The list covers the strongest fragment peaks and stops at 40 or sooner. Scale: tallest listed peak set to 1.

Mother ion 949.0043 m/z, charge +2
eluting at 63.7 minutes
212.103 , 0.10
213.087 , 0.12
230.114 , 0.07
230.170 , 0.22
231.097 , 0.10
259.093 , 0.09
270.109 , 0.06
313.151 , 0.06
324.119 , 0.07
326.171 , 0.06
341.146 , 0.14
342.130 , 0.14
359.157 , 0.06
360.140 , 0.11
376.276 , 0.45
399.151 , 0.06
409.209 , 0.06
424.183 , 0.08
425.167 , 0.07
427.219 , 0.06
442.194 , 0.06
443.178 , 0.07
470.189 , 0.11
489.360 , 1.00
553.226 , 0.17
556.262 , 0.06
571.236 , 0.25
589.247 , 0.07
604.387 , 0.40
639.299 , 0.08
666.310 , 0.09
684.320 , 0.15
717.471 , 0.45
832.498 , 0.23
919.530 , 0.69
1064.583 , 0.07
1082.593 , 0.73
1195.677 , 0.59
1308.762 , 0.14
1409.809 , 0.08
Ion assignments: [(376.276, "y1 +K[+229.1629]"), (489.360, "y2 +L"), (604.387, "y3 +D"), (717.471, "y4 +I"), (832.498, "y5 +D"), (919.530, "y6 +S"), (1082.593, "y7 +Y"), (1195.677, "y8 +L"), (1308.762, "y9 +I"), (1409.809, "y10 +T"), (230.114, "b3 +AGT"), (359.157, "b4 +E"), (589.247, "b6 +ET"), (1064.583, "y7-H2O"), (212.103, "b3-H2O"), (341.146, "b4-H2O"), (470.189, "b5-H2O"), (571.236, "b6-H2O"), (684.320, "b7-H2O"), (213.087, "internal-TE-H2O"), (231.097, "internal-TE"), (259.093, "internal-EE"), (342.130, "internal-TEE-H2O"), (360.140, "internal-TEE"), (230.170, "cleaved tag")]
Candidate: AGTEETILYSDIDLK[+229.1629]
Est. probability: 99%
PTMs: a TMT 6/10/11-plex tag on K15 | Molecular formula: C81[13C]4H138N17[15N]O30 | Monoisotopic mass: 1895.9931 Da | Precursor error: +0.5 ppm | Share of listed intensity explained: 85% | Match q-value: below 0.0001 | Protein: Omega-amidase NIT2 (Nit2, Q9JHW2) | Residues: 235-249 | Species: Mus musculus | Order not shown by the fragments: A1-T3

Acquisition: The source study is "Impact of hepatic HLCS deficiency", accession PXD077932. The sample was prepared from Mus musculus. Sample details: run type: fraction series; material: liver; genotype: Hlcs floxed; time: 24 h fasted; tmt mix: eGFP-injected control and iCre-injected Hlcs liver knockout; fraction: 23. Peptides were generated by digestion with trypsin. Measured on Orbitrap Fusion Lumos (HCD).